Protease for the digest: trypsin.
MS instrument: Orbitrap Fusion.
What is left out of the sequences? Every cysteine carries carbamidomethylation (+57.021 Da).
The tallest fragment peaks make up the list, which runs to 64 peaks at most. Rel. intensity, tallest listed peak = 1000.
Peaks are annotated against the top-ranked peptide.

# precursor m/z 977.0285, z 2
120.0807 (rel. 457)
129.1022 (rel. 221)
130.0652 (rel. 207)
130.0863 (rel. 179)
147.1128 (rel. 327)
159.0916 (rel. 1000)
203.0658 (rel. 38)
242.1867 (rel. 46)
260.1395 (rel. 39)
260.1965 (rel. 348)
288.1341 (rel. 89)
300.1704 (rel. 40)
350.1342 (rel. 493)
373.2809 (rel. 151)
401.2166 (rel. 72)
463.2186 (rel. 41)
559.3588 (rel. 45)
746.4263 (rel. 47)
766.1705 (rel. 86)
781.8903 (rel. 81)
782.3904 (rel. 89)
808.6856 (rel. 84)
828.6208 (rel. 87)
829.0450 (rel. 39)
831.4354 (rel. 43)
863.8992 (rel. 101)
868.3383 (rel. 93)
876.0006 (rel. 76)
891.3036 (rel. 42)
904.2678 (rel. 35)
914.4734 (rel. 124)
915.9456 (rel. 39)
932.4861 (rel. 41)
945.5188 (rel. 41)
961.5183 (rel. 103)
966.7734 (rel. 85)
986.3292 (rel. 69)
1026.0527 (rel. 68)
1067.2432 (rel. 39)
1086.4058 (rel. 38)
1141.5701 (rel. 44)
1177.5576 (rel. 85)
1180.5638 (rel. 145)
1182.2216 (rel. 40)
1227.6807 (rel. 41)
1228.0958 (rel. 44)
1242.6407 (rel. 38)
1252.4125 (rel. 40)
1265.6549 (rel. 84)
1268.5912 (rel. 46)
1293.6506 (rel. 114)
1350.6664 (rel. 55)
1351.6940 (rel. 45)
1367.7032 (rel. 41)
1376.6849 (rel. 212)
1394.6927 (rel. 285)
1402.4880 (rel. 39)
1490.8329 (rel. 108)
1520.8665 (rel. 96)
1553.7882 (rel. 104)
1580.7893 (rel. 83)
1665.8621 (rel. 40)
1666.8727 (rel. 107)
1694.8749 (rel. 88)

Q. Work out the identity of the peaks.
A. 147.11: y1; 260.20: y2; 373.28: y3; 559.36: y4; 1490.83: y12; 876.00: y14^2; 203.07: b2; 350.13: b3; 463.22: b4; 1180.56: b10; 1293.65: b11; 1394.69: b12; 129.10: y1-H2O; 130.09: y1-NH3; 242.19: y2-H2O; 1376.68: b12-H2O; 781.89: b13-H2O^2; 1265.65: a11; 260.14: internal TW-CO; 288.13: internal TW; 300.17: internal WL; 401.22: internal LTW; 120.08: immonium F; 159.09: immonium W; 782.39: b13-H2O^2 iso1

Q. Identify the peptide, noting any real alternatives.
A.
1. SDFIPYRDSVLTWLLK, very strong, 99%

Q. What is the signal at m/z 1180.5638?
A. The ion b10 accounts for m/z 1180.5638: the first 10 residues (SDFIPYRDSV), charge 1+.

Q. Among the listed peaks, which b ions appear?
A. b2, b3, b4, b10, b11 and b12.

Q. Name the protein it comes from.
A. Kinesin-like protein KIF1C (KIF1C, O43896), residues 295 to 310.

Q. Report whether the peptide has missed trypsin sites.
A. The peptide has 1, after R7.